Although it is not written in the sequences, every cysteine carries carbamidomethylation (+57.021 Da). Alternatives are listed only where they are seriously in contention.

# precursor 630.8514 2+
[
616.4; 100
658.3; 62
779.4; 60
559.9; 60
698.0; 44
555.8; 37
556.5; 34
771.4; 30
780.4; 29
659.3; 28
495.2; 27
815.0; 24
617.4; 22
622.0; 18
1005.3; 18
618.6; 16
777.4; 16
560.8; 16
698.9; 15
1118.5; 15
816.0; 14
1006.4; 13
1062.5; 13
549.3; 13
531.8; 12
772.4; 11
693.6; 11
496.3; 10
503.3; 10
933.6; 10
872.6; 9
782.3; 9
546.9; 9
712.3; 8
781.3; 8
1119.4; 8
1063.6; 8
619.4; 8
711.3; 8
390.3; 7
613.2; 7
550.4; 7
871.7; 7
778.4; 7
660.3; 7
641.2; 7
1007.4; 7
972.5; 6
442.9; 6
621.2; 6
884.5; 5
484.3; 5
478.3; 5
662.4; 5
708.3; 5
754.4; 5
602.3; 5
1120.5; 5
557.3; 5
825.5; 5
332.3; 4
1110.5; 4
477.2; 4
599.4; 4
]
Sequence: VVEGVDIFLGGR
Confidence in the match: 90%
Molecular formula: C57H93N15O17
Cleavages seen: 6 of 11
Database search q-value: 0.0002
Protein match: Ferredoxin--nitrite reductase, chloroplastic (KP509_19G051000, A0A8T2SM98)
Residues: 580-591
Measured neutral mass: 1259.688 Da
Assignments: 484.3 = b5, 531.8 = y10²⁺, 549.3 = y5, 599.4 = b6, 622.0 = prec-H2O²⁺, 662.4 = y6, 712.3 = b7, 777.4 = y7, 778.4 = y7 iso1, 933.6 = y9, 972.5 = b9, 1062.5 = y10, 1063.6 = y10 iso1

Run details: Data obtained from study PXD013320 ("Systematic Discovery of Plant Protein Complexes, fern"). The biological source of the sample is Ceratopteris richardii. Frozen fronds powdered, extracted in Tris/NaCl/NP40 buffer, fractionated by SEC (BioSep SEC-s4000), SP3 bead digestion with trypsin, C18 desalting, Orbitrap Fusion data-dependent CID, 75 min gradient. Sample details: run type: fraction series; material: frond extract; extract: native extract, size exclusion chromatography. For digestion, trypsin was used. Acquisition was done on Orbitrap Fusion. Low-resolution MS/MS; allow 0.5 m/z on fragment masses.